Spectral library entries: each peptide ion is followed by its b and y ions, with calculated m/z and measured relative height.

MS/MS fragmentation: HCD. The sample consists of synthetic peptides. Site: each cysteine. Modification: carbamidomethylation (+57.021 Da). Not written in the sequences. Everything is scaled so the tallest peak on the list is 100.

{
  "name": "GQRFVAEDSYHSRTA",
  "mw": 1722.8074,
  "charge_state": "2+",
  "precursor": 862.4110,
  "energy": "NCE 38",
  "peaks": [[186.087, 36, "b2"], [191.103, 8, "y2"], [342.188, 39, "b3"], [347.204, 9, "y3"], [434.236, 25, "y4"], [489.257, 8, "b4"], [571.295, 24, "y5"], [588.325, 9, "b5"], [645.797, 12, "b11++"], [659.362, 6, "b6"], [689.313, 11, "b12++"], [734.358, 9, "y6"], [767.363, 16, "b13++"], [788.405, 19, "b7"], [821.390, 100, "y7"], [903.432, 85, "b8"], [936.417, 22, "y8"], [990.464, 21, "b9"], [1065.460, 19, "y9"], [1136.497, 48, "y10"], [1153.527, 36, "b10"], [1235.565, 20, "y11"], [1377.618, 7, "b12"], [1382.634, 27, "y12"]]
}

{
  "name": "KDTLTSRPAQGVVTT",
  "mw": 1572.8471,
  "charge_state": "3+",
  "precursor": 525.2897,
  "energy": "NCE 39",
  "peaks": [[120.066, 100, "y1"], [221.113, 62, "y2"], [244.129, 30, "b2"], [345.177, 12, "b3"], [401.725, 6, "b7++"], [458.261, 5, "b4"], [485.769, 7, "b9++"], [549.799, 11, "b10++"], [559.309, 4, "b5"], [578.309, 52, "b11++"], [627.844, 21, "b12++"], [677.378, 3, "b13++"], [802.442, 4, "b7"], [970.532, 3, "b9"], [1098.590, 11, "b10"], [1155.612, 13, "b11"], [1254.680, 6, "b12"]]
}

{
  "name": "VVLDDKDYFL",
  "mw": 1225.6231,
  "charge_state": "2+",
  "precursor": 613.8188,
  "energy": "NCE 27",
  "peaks": [[132.102, 16, "y1"], [199.144, 57, "b2"], [279.170, 11, "y2"], [312.228, 5, "b3"], [427.255, 2, "b4"], [514.750, 5, "y8++"], [542.282, 1, "b5"], [564.285, 2, "y9++"], [670.377, 1, "b6"], [685.356, 3, "y5"], [800.383, 12, "y6"], [915.409, 34, "y7"], [948.467, 27, "b8"], [1028.494, 100, "y8"], [1095.536, 16, "b9"], [1127.562, 8, "y9"]]
}

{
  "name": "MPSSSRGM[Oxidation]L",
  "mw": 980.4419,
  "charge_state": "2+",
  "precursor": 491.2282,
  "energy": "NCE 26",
  "peaks": [[229.101, 8, "b2"], [316.133, 4, "b3"], [377.182, 2, "y7++"], [425.708, 100, "y8++"], [579.292, 4, "y5"], [666.324, 10, "y6"], [753.356, 39, "y7"], [850.409, 47, "y8"]]
}

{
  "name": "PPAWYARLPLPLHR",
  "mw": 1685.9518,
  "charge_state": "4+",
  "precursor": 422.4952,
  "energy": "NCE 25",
  "peaks": [[156.593, 2, "y2++"], [175.119, 7, "y1"], [261.661, 36, "y4++"], [312.178, 27, "y2"], [421.719, 18, "b7++"], [425.262, 22, "y3"], [478.261, 100, "b8++"], [522.315, 66, "y4"], [526.787, 13, "b9++"], [530.640, 24, "y13+++"], [536.841, 4, "y9++"], [583.329, 80, "b10++"], [618.372, 9, "y10++"], [688.398, 2, "b12++"], [711.412, 16, "y11++"], [746.930, 10, "y12++"]]
}

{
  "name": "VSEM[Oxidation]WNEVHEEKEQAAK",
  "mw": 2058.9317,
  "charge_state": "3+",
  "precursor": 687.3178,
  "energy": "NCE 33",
  "peaks": [[147.113, 27, "y1"], [187.108, 27, "b2"], [218.150, 15, "y2"], [289.187, 15, "y3"], [316.150, 9, "b3"], [417.246, 8, "y4"], [463.186, 9, "b4"], [535.267, 32, "y9++"], [546.288, 11, "y5"], [584.801, 19, "y10++"], [649.323, 16, "y11++"], [674.383, 14, "y6"], [706.344, 59, "y12++"], [799.384, 100, "y13++"], [803.426, 22, "y7"], [872.902, 55, "y14++"], [932.468, 35, "y8"], [937.423, 28, "y15++"], [980.939, 64, "y16++"], [1069.527, 47, "y9"], [1168.596, 12, "y10"], [1297.638, 3, "y11"], [1411.681, 3, "y12"]]
}

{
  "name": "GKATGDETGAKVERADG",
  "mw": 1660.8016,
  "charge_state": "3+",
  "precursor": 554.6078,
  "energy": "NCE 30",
  "peaks": [[186.124, 25, "b2"], [257.161, 7, "b3"], [358.208, 2, "b4"], [387.709, 3, "y7++"], [418.204, 2, "y4"], [451.738, 2, "y9++"], [502.262, 9, "y10++"], [530.257, 2, "b6"], [547.247, 5, "y5"], [558.288, 2, "b12++"], [566.783, 9, "y11++"], [624.297, 3, "y12++"], [646.315, 10, "y6"], [652.807, 20, "y13++"], [659.299, 2, "b7"], [703.331, 47, "y14++"], [738.850, 100, "y15++"], [774.410, 4, "y7"], [845.448, 2, "y8"], [888.406, 3, "b10"], [902.469, 5, "y9"], [1003.517, 2, "y10"], [1132.559, 2, "y11"]]
}

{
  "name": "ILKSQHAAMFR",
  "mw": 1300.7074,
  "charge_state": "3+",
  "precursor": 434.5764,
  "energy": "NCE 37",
  "peaks": [[175.119, 70, "y1"], [227.175, 3, "b2"], [322.187, 16, "y2"], [366.684, 38, "y6++"], [453.228, 17, "y3"], [474.229, 13, "y8++"], [524.265, 58, "y4"], [538.277, 16, "y9++"], [564.305, 3, "b10++"], [594.819, 4, "y10++"], [595.302, 100, "y5"], [732.361, 71, "y6"], [860.420, 18, "y7"], [947.452, 60, "y8"]]
}

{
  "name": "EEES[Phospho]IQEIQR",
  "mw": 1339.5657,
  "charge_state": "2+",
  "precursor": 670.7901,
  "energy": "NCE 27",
  "peaks": [[175.119, 23, "y1"], [259.092, 13, "b2"], [303.178, 35, "y2"], [416.262, 28, "y3"], [545.304, 55, "y4"], [673.363, 100, "y5"], [786.447, 13, "y6"], [953.445, 7, "y7"]]
}